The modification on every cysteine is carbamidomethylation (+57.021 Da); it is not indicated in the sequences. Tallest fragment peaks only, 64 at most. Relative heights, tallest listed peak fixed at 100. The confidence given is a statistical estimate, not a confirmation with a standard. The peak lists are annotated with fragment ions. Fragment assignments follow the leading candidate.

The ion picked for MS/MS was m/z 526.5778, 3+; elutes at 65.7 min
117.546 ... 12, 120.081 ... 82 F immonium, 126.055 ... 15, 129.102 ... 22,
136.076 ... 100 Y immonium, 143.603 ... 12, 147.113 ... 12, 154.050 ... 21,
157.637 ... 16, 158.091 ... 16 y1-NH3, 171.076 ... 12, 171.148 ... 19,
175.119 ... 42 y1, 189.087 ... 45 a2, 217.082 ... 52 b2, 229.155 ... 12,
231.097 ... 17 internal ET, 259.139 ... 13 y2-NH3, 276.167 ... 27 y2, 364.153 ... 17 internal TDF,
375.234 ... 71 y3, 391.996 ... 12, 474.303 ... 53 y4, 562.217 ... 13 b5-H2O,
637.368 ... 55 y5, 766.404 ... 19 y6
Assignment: SETDFMTEYVVTR
Confidence: 0.99
Runners-up: none
Chemical formula: C68H104N16O25S | Calculated monoisotopic mass: 1576.7079 Da | Matched intensity: 79% | Neutral mass: 1576.712 Da

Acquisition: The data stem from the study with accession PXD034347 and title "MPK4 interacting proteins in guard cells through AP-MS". The biological source of the sample is Arabidopsis thaliana. Sample details: treatment: bait: anti-FLAG immunoprecipitation; extract: anti-FLAG immunoprecipitate. The enzyme used for digestion was trypsin. Recorded with HCD fragmentation (instrument: Q Exactive).